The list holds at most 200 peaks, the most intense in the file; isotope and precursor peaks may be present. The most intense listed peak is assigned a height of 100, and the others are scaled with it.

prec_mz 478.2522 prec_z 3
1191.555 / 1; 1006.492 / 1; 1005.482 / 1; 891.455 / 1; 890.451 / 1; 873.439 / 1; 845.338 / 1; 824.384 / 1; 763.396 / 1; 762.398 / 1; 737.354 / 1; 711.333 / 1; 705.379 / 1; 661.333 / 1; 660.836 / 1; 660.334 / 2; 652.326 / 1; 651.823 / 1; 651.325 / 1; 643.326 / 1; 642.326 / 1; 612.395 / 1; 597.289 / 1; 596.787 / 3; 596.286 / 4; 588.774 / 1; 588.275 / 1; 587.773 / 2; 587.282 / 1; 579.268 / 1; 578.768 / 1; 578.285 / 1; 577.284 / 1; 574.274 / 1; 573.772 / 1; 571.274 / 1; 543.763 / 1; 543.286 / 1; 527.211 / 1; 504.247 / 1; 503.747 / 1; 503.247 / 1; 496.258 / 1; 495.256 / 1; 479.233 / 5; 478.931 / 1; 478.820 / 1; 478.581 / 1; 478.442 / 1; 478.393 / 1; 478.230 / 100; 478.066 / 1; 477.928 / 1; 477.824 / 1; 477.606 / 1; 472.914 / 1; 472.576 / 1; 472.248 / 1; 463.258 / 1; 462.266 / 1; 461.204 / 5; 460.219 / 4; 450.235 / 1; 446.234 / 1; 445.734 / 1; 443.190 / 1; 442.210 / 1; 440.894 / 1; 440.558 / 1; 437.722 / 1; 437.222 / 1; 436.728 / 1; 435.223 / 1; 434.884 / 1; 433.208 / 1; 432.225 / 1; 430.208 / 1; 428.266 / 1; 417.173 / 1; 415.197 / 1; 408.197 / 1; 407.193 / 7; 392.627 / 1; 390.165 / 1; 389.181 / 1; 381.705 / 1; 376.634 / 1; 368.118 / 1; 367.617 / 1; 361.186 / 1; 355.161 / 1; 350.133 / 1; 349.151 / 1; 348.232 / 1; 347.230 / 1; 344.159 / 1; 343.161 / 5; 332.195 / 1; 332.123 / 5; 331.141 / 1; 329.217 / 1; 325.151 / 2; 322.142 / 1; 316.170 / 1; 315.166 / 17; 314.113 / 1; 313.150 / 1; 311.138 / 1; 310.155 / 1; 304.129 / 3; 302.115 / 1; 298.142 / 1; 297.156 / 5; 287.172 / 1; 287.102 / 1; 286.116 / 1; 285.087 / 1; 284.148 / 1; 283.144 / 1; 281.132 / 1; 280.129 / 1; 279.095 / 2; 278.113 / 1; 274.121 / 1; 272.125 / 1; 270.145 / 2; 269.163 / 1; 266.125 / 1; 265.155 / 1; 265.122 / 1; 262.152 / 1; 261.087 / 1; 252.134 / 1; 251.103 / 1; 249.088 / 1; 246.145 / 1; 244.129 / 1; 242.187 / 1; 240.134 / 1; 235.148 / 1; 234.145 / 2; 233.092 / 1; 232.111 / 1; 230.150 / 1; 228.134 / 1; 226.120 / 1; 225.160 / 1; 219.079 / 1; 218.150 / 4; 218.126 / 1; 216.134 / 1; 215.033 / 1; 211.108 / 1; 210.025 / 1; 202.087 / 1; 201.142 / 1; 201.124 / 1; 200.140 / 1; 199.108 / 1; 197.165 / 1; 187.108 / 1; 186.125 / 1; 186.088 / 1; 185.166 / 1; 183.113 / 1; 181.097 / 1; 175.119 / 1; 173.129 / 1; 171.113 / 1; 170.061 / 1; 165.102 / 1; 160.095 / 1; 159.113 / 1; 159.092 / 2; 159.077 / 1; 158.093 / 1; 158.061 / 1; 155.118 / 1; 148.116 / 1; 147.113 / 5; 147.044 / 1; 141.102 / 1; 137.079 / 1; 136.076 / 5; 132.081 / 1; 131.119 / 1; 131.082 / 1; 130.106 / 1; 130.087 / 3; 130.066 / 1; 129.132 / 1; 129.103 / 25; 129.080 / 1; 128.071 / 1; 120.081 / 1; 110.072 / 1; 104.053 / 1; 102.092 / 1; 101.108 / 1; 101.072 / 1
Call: LKWDQGKDDLSK 0.99
Modified residues: none
Formula: C63H101N17O21
Share of listed intensity explained: 24%
Bond coverage: 10 of 11
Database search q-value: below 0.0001
Protein match: ATP synthase subunit b, chloroplastic (atpF, D1J795)
Protein positions: 100-111
Order not fixed by the main ion series: none
Assigned peaks: {"129.103": "y1-18", "147.113": "y1", "596.286": "y10^2", "130.087": "y1-17", "596.787": "y10^2 13C", "159.092": "imm W", "660.334": "y11^2", "234.145": "y2", "587.773": "y10-17^2", "437.222": "y8-17^2", "660.836": "y11^2 13C", "347.230": "y3", "503.247": "y9^2", "762.398": "y7", "577.284": "y5", "242.187": "b2", "440.558": "y11^3", "216.134": "y2-18", "588.275": "y10-17^2 13C", "436.728": "y8-18^2", "445.734": "y8^2", "101.108": "imm K", "1005.482": "y9", "440.894": "y11^3 13C", "597.289": "y10^2 13C2", "661.333": "y11^2 13C2", "873.439": "y8-17", "437.722": "y8-17^2 13C", "587.282": "y10-18^2", "651.823": "y11-17^2", "101.072": "imm Q", "1006.492": "y9 13C", "578.285": "y5 13C", "446.234": "y8^2 13C", "503.747": "y9^2 13C", "763.396": "y7 13C", "890.451": "y8", "148.116": "y1 13C", "225.160": "b2-17", "543.763": "b9^2", "651.325": "y11-18^2", "428.266": "b3", "652.326": "y11-17^2 13C", "348.232": "y3 13C", "504.247": "y9^2 13C2", "235.148": "y2 13C", "472.576": "prec-17^3", "1191.555": "y10", "160.095": "imm W 13C", "472.914": "prec-17^3 13C", "381.705": "y7^2", "891.455": "y8 13C", "588.774": "y10-17^2 13C2", "472.248": "prec-18^3", "705.379": "y6", "329.217": "y3-18"}

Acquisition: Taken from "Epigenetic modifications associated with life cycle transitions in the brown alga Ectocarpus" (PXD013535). The origin of the sample is Ectocarpus siliculosus. Experimental condition: strain: Ec32; material: histones from isolated nuclei; extract: acid-extracted histones, SDS-PAGE gel band, protease digest. Protease: trypsin. The spectra come from Q Exactive HF-X, and fragmentation was by HCD.